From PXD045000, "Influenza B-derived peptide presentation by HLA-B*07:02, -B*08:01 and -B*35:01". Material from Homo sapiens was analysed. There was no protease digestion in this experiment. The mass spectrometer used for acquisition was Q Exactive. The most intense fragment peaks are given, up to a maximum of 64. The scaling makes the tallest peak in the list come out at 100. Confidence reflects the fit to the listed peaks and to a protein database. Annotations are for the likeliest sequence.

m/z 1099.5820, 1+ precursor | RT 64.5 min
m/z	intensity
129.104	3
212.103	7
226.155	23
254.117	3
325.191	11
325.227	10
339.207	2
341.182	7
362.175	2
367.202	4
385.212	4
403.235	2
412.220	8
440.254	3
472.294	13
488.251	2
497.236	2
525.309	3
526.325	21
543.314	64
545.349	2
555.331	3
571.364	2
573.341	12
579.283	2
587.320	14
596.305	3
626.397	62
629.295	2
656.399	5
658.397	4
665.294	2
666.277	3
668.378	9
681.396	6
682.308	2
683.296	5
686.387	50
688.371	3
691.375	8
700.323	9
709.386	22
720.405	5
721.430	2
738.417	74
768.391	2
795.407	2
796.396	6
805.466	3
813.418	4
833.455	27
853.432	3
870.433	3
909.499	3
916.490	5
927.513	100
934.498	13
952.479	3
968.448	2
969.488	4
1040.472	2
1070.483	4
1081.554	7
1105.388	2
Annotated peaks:
int. DPK: 341.182
b3: 362.175
int. PKVF: 472.294
int. FDPK: 488.251
int. PKVFT: 573.341
b5: 587.320
b6-H2O: 668.378
b6: 686.387
y6-H2O: 720.405
y6: 738.417
b7: 833.455
y7: 853.432
b8-H2O: 916.490
b8: 934.498
precursor-H2O: 1081.554
Plausible peptides:
1. VFDPKVFTF 99%
Molecular formula: C56H78N10O13; Explained intensity: 35%; Bonds covered: 6 of 8; Species: Homo sapiens; Observed mass: 1098.575 Da; Residues whose order the peaks leave open: V1-F2, P4-K5